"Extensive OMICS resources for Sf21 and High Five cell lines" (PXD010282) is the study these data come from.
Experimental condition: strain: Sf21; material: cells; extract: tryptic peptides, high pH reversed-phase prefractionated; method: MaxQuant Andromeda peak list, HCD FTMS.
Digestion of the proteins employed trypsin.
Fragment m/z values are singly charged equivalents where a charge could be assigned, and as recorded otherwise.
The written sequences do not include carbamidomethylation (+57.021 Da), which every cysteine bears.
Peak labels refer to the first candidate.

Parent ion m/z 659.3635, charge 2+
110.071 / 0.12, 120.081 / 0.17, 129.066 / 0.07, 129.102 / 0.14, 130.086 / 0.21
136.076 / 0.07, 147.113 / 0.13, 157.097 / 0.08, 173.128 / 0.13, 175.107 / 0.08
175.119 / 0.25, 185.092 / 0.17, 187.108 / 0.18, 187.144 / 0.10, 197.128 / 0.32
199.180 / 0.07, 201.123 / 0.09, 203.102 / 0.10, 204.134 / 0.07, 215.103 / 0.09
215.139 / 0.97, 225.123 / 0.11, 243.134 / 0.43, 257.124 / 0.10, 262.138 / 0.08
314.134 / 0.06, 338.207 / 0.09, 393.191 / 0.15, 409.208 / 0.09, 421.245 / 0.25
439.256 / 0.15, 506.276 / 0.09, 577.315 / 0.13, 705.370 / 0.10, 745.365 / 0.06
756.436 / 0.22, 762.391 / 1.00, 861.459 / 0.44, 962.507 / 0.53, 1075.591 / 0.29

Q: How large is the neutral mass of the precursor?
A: Computed: 1316.712 Da. Method: (m/z − 1.00728) × 2.

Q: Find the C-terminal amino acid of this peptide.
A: That is arginine (R).

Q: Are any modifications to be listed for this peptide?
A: Modifications to report: none.

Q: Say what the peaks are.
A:
- 175.12: y1 +R
- 393.19: y3 +SM
- 506.28: y4 +I
- 577.32: y5 +A
- 705.37: y6 +Q
- 762.39: y7 +G
- 861.46: y8 +V
- 962.51: y9 +T
- 1075.59: y10 +L
- 243.13: b2 +EI
- 745.37: y7-NH3
- 225.12: b2-H2O
- 338.21: b3-H2O
- 439.26: b4-H2O
- 215.14: a2
- 129.10: int(VG-CO)
- 157.10: int(VG)
- 173.13: int(TV-CO)
- 201.12: int(TV)
- 257.12: int(GQA)

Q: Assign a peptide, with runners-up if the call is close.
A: EILTVGQAISMR
Confidence: very high

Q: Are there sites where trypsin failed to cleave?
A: Zero missed sites.

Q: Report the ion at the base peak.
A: Assignment for m/z 762.391: y7, i.e. the last 7 residues (GQAISMR), charge 1+.